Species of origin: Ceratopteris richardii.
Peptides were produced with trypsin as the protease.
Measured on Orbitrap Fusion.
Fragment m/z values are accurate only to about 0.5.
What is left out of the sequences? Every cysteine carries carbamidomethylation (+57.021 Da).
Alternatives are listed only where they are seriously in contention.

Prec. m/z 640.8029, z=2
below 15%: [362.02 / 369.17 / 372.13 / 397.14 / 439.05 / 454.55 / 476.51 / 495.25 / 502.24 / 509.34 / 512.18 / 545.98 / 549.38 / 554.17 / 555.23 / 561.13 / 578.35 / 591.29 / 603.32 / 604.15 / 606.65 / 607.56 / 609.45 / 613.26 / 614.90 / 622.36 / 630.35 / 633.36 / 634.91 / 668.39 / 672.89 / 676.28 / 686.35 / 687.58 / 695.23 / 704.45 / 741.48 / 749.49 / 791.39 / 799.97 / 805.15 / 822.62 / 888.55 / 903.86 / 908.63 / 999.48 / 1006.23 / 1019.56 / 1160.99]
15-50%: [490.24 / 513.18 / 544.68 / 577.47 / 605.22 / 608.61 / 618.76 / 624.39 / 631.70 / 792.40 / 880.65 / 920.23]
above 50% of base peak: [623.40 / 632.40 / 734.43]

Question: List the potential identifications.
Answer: SSSVEDVSNTQK (high)

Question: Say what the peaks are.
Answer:
631.70: precursor-H2O++
577.47: y5
605.22: b6
490.24: b5 or y4
578.35: y5 M+1
791.39: y7
686.35: b7-H2O
676.28: y6
1019.56: y9